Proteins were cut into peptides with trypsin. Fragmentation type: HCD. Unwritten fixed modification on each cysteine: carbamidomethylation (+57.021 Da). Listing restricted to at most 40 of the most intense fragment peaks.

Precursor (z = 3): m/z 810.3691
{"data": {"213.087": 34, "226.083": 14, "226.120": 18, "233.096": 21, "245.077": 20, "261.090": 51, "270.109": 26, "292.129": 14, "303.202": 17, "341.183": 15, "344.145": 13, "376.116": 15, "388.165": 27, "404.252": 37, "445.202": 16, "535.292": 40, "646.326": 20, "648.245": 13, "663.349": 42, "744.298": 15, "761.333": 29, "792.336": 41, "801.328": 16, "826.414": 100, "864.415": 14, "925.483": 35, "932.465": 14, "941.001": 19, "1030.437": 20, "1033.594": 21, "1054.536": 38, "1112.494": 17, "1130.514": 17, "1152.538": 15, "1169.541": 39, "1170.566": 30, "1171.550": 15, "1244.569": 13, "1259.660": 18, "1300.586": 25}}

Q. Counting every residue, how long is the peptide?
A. It contains 21 residues.

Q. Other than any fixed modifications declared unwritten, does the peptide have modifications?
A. None.

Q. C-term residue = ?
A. Lysine (K)

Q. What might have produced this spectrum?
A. MEICNLGPDVMDEVYQMTGVK (0.99)

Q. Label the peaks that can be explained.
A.
303.202 → y(3)
404.252 → y(4)
535.292 → y(5)
663.349 → y(6)
826.414 → y(7)
925.483 → y(8)
1054.536 → y(9)
1169.541 → y(10)
1300.586 → y(11)
261.090 → b(2)
648.245 → b(5)
761.333 → b(6)
1030.437 → b(9)
646.326 → y(6)-NH3
1152.538 → y(10)-NH3
744.298 → b(6)-NH3
801.328 → b(7)-NH3
233.096 → a(2)
213.087 → int(PD)
245.077 → int(DE)
270.109 → int(GPD)
292.129 → int(YQ)
344.145 → int(DEV)
376.116 → int(MDE)
388.165 → int(ICN)